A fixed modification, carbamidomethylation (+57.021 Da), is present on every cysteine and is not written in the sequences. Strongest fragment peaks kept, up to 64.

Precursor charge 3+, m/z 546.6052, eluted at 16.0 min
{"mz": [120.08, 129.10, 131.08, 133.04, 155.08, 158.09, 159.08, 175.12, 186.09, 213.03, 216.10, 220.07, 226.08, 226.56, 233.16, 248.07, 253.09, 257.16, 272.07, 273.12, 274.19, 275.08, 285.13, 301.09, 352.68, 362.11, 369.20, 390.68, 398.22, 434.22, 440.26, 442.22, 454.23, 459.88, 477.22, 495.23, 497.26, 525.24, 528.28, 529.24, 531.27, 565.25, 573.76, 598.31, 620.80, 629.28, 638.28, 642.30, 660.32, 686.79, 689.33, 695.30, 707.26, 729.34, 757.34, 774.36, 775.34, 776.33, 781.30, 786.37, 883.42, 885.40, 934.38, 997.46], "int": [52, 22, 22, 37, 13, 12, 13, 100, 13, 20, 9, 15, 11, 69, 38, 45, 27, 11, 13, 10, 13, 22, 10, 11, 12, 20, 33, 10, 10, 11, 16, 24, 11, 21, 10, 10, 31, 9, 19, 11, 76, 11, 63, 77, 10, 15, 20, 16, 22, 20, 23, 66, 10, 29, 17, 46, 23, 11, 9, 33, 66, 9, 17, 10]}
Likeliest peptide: LFHDKNPGMTQGHR (near certain, 99%)
Calculated mass: 1636.7892 Da
Precursor mass error: +2.8 ppm
Explained intensity: 37%
Bonds covered: 10 of 13
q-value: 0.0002
Neutral mass: 1636.794 Da
Stretches of unproven order: L1-F2, D4-K5, G12-H13
Peak assignments:
175.12 y_1 +R
369.20 y_3 +GH
497.26 y_4 +Q
598.31 y_5 +T
729.34 y_6 +M
786.37 y_7 +G
883.42 y_8 +P
442.22 y_8++
997.46 y_9 +N
620.80 y_11++ +DK
689.33 y_12++ +H
459.88 y_12+++
398.22 b_3 +LFH
158.09 y_1-NH3
495.23 b_4-H2O
233.16 a_2
120.08 F immonium

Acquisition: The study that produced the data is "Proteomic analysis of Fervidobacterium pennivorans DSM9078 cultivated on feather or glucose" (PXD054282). The sample analysed here came from Fervidobacterium pennivorans DSM 9078. Recorded for this sample: strain: DSM 9078; genome: CP003260. Digested with trypsin. The instrument in this experiment was Orbitrap Exploris 480.